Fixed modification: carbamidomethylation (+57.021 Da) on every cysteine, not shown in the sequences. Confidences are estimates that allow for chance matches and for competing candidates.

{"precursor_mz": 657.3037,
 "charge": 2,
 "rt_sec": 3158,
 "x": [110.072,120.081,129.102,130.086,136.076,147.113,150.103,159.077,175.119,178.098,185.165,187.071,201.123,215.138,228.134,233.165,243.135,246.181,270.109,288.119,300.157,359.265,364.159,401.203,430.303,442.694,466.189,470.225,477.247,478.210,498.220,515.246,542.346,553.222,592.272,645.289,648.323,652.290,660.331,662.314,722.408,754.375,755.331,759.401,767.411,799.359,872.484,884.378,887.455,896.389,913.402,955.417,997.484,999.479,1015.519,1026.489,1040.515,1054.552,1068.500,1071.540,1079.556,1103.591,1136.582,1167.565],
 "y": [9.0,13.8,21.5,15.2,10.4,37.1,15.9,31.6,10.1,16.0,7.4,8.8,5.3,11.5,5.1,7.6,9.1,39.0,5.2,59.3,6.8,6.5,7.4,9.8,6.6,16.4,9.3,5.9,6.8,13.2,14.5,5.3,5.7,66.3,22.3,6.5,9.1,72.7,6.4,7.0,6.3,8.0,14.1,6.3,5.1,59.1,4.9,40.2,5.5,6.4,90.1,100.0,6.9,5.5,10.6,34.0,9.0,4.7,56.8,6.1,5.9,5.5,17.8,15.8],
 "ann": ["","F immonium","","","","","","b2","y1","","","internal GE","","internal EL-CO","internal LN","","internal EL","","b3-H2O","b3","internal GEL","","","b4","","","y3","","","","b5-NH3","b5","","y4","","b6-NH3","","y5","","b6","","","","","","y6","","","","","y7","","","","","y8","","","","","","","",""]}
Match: TGELNFVSCMR (99%)
Mass error: +1.9 ppm
Matched intensity: 46%
Backbone bonds with an ion: 8 of 10
Order taken from the database: T1-G2, C9-M10

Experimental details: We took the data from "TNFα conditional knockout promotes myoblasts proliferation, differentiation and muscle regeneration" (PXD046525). The biological source of the sample is Mus musculus. Sample details: material: primary myoblasts; genotype: floxed control (Tnf flox); time: 2 days differentiation; extract: cytoplasmic protein fraction. Enzyme used for proteolysis: trypsin. Acquisition details: instrument Orbitrap Exploris 480, fragmentation HCD.